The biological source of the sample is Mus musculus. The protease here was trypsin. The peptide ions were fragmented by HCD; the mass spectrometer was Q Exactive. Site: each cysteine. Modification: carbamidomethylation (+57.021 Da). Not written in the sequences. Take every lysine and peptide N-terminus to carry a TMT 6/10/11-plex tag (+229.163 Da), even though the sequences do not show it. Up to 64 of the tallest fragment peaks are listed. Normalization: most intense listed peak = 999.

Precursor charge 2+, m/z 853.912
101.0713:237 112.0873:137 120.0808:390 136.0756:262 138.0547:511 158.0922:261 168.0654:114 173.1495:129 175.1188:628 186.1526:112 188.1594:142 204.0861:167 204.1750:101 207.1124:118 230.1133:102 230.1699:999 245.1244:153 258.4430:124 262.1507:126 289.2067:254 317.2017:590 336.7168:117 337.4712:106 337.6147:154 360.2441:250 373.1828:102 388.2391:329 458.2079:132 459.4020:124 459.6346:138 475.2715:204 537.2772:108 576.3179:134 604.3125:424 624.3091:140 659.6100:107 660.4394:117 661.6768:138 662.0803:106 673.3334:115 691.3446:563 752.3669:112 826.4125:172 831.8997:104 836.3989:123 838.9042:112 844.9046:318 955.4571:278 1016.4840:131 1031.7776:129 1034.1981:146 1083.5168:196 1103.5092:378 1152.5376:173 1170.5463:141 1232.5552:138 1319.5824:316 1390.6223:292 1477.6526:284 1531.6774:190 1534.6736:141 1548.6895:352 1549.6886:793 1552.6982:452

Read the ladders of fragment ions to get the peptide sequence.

For precursor m/z 853.912 and charge 2+: neutral mass 1705.809 Da.

The y-ion series, read from the C-terminus, with a start of 19.018 (water plus a proton):
y1 175.1188: +156.1010 = R
y2 262.1507: +87.0319 = S
y4 537.2772: +275.1265 = possibly F + Q
y5 624.3091: +87.0319 = S
y6 752.3669: +128.0578 = Q
y8 1016.4840: +264.1171 = possibly T + Y
y9 1103.5092: +87.0252 = S
y10 1232.5552: +129.0460 = E
y11 1319.5824: +87.0272 = S
y12 1390.6223: +71.0399 = A
Gap between the last y ion and the whole peptide (MH+): 316.19 = S with the terminal +229.16

Start at 1.007 (a proton) and follow the b series from the N-terminus:
b1 317.2017: +316.1944 = S with the terminal +229.16
b2 388.2391: +71.0374 = A
b3 475.2715: +87.0324 = S
b4 604.3125: +129.0410 = E
b5 691.3446: +87.0321 = S
b7 955.4571: +264.1125 = possibly T + Y
b8 1083.5168: +128.0597 = Q
b9 1170.5463: +87.0295 = S

From these steps alone: SASES<gap 264.1125>QS<gap 275.1265>SR.

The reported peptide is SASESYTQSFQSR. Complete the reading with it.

YT accounts for the 264.1125 gap (calc. 264.111).
FQ accounts for the 275.1265 gap (calc. 275.127).
The whole peptide comes to 1705.811 Da, against 1705.809 measured.

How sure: confident, 99%
Assigned peaks: 101.0713 is imm. Q, 112.0873 is imm. R-NH3, 120.0808 is imm. F, 136.0756 is imm. Y, 158.0922 is y1-NH3, 175.1188 is y1, 230.1133 is internal TQ, 230.1699 is tag ion, 245.1244 is y2-NH3, 262.1507 is y2, 289.2067 is a1, 317.2017 is b1, 360.2441 is a2, 373.1828 is y3-NH3, 388.2391 is b2, 475.2715 is b3, 537.2772 is y4, 576.3179 is a4, 604.3125 is b4, 624.3091 is y5, 673.3334 is b5-H2O, 691.3446 is b5, 752.3669 is y6, 836.3989 is b6-H2O, 844.9046 is p-H2O^2, 955.4571 is b7, 1016.4840 is y8, 1083.5168 is b8, 1103.5092 is y9, 1152.5376 is b9-H2O, 1170.5463 is b9, 1232.5552 is y10, 1319.5824 is y11, 1390.6223 is y12